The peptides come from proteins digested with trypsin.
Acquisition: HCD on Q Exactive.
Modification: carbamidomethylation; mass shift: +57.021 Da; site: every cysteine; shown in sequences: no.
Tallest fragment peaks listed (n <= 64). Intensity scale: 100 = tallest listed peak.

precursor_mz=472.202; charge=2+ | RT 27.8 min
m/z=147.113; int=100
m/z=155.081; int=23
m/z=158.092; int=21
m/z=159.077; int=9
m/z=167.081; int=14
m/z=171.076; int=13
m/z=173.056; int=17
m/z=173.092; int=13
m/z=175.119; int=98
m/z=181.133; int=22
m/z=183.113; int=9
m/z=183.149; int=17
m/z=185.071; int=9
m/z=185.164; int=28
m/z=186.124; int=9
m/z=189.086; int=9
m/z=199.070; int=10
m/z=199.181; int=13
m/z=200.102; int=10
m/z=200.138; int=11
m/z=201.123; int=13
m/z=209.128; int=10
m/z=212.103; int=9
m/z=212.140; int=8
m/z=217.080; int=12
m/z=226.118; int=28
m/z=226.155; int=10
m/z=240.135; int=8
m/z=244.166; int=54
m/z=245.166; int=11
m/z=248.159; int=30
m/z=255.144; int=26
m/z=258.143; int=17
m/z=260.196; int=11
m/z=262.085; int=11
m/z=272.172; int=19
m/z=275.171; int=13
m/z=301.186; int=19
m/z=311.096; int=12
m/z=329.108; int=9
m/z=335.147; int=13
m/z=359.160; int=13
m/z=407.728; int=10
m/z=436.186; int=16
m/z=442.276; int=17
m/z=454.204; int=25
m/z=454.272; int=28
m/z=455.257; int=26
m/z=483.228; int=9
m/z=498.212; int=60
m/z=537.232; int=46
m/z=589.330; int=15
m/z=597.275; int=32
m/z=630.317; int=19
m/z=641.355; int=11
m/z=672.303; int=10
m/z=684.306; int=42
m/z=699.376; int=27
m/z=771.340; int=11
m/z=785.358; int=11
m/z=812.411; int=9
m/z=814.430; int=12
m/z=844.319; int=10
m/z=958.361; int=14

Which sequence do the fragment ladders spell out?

From precursor m/z 472.202 and charge 2+, the neutral mass comes to 942.389 Da.

y ions in order from the C-terminus, measured from water plus a proton (19.018):
y1 175.119: +156.101 = R
y2 335.147: +160.028 = C(+57.02)
y3 498.212: +163.065 = Y
y4 597.275: +99.063 = V
y5 684.306: +87.031 = S
y6 771.340: +87.034 = S
Remainder from the last y ion to MH+: 172.06 = a gap, perhaps D + G

From these steps alone: (172.06 Da)SSVYCR.

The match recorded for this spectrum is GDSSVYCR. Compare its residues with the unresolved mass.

GD weighs 172.048, for the gap of 172.06.
Calculated mass 942.387 Da; observed 942.389 Da.

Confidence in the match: 99%
Annotation: 175.12 = y1, 335.15 = y2, 498.21 = y3, 597.28 = y4, 684.31 = y5, 771.34 = y6, 173.06 = b2, 158.09 = y1-NH3, 329.11 = b4-H2O